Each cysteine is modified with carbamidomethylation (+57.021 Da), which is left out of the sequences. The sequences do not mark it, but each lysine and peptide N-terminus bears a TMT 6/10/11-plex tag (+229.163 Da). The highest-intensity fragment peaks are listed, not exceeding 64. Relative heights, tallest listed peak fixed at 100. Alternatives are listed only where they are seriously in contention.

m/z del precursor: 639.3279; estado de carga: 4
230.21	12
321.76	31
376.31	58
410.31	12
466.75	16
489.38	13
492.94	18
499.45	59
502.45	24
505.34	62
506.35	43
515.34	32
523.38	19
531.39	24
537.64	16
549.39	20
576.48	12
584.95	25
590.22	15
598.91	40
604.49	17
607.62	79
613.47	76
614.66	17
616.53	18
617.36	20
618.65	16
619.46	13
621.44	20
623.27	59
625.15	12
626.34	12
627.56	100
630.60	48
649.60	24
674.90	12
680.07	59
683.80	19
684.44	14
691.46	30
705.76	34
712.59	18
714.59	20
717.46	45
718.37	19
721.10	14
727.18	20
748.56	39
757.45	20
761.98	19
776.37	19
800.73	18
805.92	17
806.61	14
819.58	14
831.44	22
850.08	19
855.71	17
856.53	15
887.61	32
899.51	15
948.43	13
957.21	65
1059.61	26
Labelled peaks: 376.31 y1 +K, 505.34 y2 +E, 321.76 y3++ +H, 757.45 y4 +D, 856.53 y5 +V, 502.45 y6++ +F, 623.27 y8++ +NQ, 680.07 y9++ +L, 748.56 y10++ +H, 499.45 y10+++, 805.92 y11++ +N[Deamidated], 613.47 y13+++ +NL, 717.46 b3 +WWD, 831.44 b4 +N, 1059.61 b6 +LN[Deamidated], 598.91 b7++ +H, 712.59 b9++ +LN, 776.37 b10++ +Q, 850.08 b11++ +F, 899.51 b12++ +V, 957.21 b13++ +D, 718.37 b3 13C
Top hit: WWDNLN[Deamidated]HLNQFVDHEK
Confidence in the match: strong, 95%
Could also be: none
PTMs: deamidation on N6
Chemical formula: C112[13C]8H170N28[15N]2O32
Calculated mass: 2553.2807 Da
Precursor mass error: +0.7 ppm
Bond coverage: 13 of 15
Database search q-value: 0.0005
Protein match: Isopentenyl-diphosphate Delta-isomerase 1 (IDI1, Q13907)
Residues: 208-223
Species: Homo sapiens
Neutral mass: 2553.282 Da
Order not shown by the fragments: W1-D3

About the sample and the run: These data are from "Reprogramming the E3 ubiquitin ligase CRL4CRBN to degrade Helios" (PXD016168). Taxon: Homo sapiens. Sample conditions: run type: fraction series; strain: Jurkat; material: cells; health: T-cell acute lymphoblastic leukemia cell line; time: 4 hours; tmt channels: vehicle (DMSO) x3, ALV1 1 µM, ALV2 1 µM; fraction: 15. Enzyme: trypsin. Mass spectrometer: Orbitrap Fusion Lumos. Fragmentation method: CID. Low-resolution MS/MS; allow 0.5 m/z on fragment masses.